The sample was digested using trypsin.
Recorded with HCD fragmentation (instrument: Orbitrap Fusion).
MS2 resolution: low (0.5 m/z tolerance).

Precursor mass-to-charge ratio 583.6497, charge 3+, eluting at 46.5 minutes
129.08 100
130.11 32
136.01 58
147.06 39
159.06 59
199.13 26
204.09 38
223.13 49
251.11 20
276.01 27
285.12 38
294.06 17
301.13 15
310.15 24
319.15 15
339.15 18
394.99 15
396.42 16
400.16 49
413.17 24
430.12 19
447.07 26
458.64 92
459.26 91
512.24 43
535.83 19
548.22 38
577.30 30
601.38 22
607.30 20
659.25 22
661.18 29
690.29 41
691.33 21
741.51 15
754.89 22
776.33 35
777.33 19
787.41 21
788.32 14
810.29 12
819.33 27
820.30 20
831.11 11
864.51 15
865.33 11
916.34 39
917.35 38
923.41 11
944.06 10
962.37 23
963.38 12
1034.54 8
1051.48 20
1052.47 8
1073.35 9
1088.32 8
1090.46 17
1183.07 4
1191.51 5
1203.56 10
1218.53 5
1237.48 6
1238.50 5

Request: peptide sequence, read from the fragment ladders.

At charge 3+, a precursor m/z of 583.6497 gives a neutral mass of 1747.927 Da.

With water plus a proton (19.018) as the starting point, the y ladder from the C-terminus reads:
y1 147.06: +128.04 = K/Q
y2 204.09: +57.03 = G
y3 319.15: +115.06 = D
y4 447.07: +127.92 = K/Q
y5 548.22: +101.15 = T
y6 661.18: +112.96 = L/I
y7 776.33: +115.15 = D
y8 962.37: +186.04 = W
y9 1090.46: +128.09 = K/Q
y10 1237.48: +147.02 = F
MH+ exceeds the last y ion by 511.45, corresponding to an unassigned stretch

b series from the N-terminal end, starting value H+ (1.007):
b ion 413.17: +412.16 = an unassigned stretch
b ion 512.24: +99.07 = V
b ion 659.25: +147.01 = F
b ion 787.41: +128.16 = K/Q

Sequence with mass gaps: (412.16 Da)VF(K/Q)WDLT(K/Q)DG(K/Q). I and L are not distinguished.

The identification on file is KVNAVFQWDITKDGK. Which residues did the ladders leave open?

412.16: KVNA, 412.243 by calculation
The whole peptide comes to 1747.926 Da, against 1747.927 measured.

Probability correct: 99%
Interpreted peaks: 147.06 [y1 +K] | 204.09 [y2 +G] | 319.15 [y3 +D] | 447.07 [y4 +K] | 548.22 [y5 +T] | 661.18 [y6 +I] | 776.33 [y7 +D] | 962.37 [y8 +W] | 1090.46 [y9 +Q] | 1237.48 [y10 +F] | 413.17 [b4] | 512.24 [b5 +V] | 659.25 [b6 +F] | 787.41 [b7 +Q] | 601.38 [b10++ +WDI] | 129.08 [y1-H2O] | 301.13 [y3-H2O] | 430.12 [y4-NH3] | 535.83 [b9-H2O++] | 159.06 [W immonium] | 777.33 [y7 13C] | 788.32 [b7 13C] | 963.38 [y8 13C] | 1238.50 [y10 13C]